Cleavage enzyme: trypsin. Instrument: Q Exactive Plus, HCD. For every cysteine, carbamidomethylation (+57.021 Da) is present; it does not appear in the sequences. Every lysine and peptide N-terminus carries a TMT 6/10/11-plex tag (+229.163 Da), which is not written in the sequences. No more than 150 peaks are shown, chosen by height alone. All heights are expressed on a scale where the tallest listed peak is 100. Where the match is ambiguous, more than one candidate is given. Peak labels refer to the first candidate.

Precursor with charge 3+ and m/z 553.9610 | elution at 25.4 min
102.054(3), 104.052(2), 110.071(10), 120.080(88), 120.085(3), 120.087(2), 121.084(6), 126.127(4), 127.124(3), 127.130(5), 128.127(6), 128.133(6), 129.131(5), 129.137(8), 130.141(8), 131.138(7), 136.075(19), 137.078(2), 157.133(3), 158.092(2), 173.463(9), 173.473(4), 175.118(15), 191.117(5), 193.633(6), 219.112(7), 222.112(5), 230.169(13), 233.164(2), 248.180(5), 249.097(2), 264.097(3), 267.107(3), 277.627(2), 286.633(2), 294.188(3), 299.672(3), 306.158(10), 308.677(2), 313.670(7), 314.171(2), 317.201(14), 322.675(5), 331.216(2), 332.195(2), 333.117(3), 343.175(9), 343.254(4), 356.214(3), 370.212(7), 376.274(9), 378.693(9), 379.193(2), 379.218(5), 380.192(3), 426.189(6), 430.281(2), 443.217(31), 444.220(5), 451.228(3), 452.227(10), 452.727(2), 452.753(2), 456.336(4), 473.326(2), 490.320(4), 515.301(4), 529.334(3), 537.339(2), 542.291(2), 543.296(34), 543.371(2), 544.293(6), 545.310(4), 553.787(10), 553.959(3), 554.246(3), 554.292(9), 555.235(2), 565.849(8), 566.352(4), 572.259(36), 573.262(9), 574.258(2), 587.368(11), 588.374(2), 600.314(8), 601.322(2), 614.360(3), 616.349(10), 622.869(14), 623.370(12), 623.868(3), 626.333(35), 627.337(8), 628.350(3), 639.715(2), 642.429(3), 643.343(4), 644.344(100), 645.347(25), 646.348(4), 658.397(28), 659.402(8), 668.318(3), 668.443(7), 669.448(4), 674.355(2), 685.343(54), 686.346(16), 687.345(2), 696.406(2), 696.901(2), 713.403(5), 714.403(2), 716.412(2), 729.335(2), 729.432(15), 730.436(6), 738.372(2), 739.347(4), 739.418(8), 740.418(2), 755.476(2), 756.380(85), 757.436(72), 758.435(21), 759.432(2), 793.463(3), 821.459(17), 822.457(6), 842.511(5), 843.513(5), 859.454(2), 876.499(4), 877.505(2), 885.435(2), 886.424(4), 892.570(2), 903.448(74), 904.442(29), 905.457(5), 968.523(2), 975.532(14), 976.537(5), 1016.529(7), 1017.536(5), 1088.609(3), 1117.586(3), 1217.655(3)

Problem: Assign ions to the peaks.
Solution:
y1 +R 175.118
y2 +M 306.158
y3 +H 443.217
y3^2+ 222.112
y4 +E 572.259
y4^2+ 286.633
y5 +L 685.343
y5^2+ 343.175
y6 +A 756.380
y6^2+ 378.693
y7 +F 903.448
y7^2+ 452.227
y8 +L 1016.529
y9 +T 1117.586
b1 +S 317.201
b3 +PE 543.296
b4 +T 644.344
b7 +LFA 975.532
b8 +L 1088.609
b9 +E 1217.655
y1-17 158.092
y3-17 426.189
y4-18 554.246
y4-18^2+ 277.627
y5-17 668.318
y6-18 738.372
y6-17 739.347
y7-18 885.435
y7-17 886.424
b4-18 626.333
b5-18 739.418
a3 515.301
a4 616.349
p^3+ 553.959
internal FA-28 191.117
internal FA 219.112
internal EH-18 249.097
internal EH 267.107
internal ALE 314.171
internal LFA 332.195
internal LEH 380.192
internal ALEH 451.228
immonium E 102.054
immonium M 104.052
immonium H 110.071
immonium F 120.080
cleaved tag 230.169
reporter ion 126.127
reporter ion 127.124
reporter ion 127.130
reporter ion 128.127
reporter ion 128.133
reporter ion 129.131
reporter ion 129.137
reporter ion 130.141
reporter ion 131.138
immonium F isotope 121.084
y6^2+ isotope 379.193
y3 isotope 444.220
y7^2+ isotope 452.727
y4 isotope 573.262
b4-18 isotope 627.337
b4 isotope 645.347
b4 2nd isotope 646.348
y5 isotope 686.346
y5 2nd isotope 687.345
b5-18 isotope 740.418
b7 isotope 976.537
y8 isotope 1017.536

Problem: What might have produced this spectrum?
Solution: SPETLFALEHMR, almost certain, 99%

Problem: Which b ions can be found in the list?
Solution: b1, b3, b4, b7, b8 and b9.

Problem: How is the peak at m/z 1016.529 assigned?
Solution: The peak at m/z 1016.529 belongs to y8, i.e. the last 8 residues (LFALEHMR), charge 1+.

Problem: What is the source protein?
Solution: Myosin-1 (CTHT_0058670, G0SCX1, Chaetomium thermophilum), residues 704 to 715.